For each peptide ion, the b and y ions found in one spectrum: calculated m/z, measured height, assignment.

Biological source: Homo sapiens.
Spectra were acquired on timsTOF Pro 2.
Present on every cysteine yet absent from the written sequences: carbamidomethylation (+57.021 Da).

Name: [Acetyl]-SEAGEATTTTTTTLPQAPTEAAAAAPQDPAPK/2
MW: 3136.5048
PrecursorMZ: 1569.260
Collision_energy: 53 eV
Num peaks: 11
412.255 39 y_4+
527.282 41 y_5+
688.278 44 b_7+
752.394 75 y_7+
823.431 70 y_8+
965.505 16 y_10+
1036.542 100 y_11+
1092.469 70 b_11+
1294.564 86 b_13+
1407.649 38 b_14+
1434.722 19 y_15+

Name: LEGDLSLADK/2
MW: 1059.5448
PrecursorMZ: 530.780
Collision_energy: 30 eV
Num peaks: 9
243.134 59 b_2+
262.140 65 y_2+
333.177 76 y_3+
446.261 44 y_4+
533.293 100 y_5+
646.377 61 y_6+
761.404 56 y_7+
818.425 29 y_8+
947.468 84 y_9+

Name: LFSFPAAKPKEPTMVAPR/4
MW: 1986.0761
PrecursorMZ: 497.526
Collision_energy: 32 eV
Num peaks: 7
343.209 52 y_3+
442.277 100 y_4+
573.318 77 y_5+
674.365 10 y_6+
771.418 66 y_7+
900.461 25 y_8+
1125.609 10 y_10+

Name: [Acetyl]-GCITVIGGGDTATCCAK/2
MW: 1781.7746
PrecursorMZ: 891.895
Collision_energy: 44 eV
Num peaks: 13
378.181 62 y_3+
538.211 55 y_4+
573.270 87 b_5+
639.259 48 y_5+
686.354 52 b_6+
710.296 24 y_6+
743.376 85 b_7+
811.344 18 y_7+
857.419 67 b_9+
926.371 100 y_8+
1040.414 78 y_10+
1097.435 88 y_11+
1210.519 41 y_12+

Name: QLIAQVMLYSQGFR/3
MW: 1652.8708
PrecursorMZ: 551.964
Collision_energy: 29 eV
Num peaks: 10
355.234 39 b_3+
379.209 95 y_3+
426.271 87 b_4+
507.267 19 y_4+
554.330 40 b_5+
594.299 100 y_5+
653.398 61 b_6+
757.363 65 y_6+
784.439 18 b_7+
870.447 16 y_7+

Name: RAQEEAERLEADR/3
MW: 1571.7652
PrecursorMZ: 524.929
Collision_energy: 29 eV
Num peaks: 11
356.204 22 b_3+
361.183 41 y_3+
485.247 89 b_4+
490.226 78 y_4+
542.281 76 b_9++
544.770 59 y_9++
614.289 52 b_5+
673.321 59 y_11++
699.834 100 b_12++
708.839 85 y_12++
759.411 20 y_6+

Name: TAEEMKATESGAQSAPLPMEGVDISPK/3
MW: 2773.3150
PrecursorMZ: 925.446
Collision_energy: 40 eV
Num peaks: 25
244.166 37 y_2+
331.198 54 y_3+
444.282 20 y_4+
536.771 66 y_10++
562.218 48 b_5+
568.250 59 b_11++
603.769 44 b_12++
641.839 52 y_12++
677.358 100 y_13++
690.313 32 b_6+
711.314 82 b_14++
746.833 46 b_15++
761.350 28 b_7+
844.441 73 y_8+
862.398 28 b_8+
975.482 61 y_9+
991.440 42 b_9+
1072.534 15 y_10+
1135.494 15 b_11+
1206.531 31 b_12+
1282.671 34 y_12+
1334.589 52 b_13+
1421.621 37 b_14+
1440.740 30 y_14+
1492.658 15 b_15+

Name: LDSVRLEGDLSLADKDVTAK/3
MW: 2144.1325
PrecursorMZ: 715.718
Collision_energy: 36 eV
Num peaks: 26
316.150 67 b_3+
319.198 47 y_3+
388.711 24 y_7++
418.266 53 y_4+
424.230 74 y_8++
480.772 87 y_9++
493.251 61 b_9++
524.288 71 y_10++
533.293 52 y_5+
571.320 26 b_5+
580.830 53 y_11++
593.309 57 b_11++
661.388 31 y_6+
684.404 53 b_6+
685.370 70 b_13++
776.415 68 y_7+
806.931 26 b_15++
813.446 28 b_7+
847.452 89 y_8+
865.968 31 y_16++
870.468 48 b_8+
985.495 23 b_9+
1016.531 100 y_19++
1047.568 24 y_10+
1098.579 54 b_10+
1185.611 72 b_11+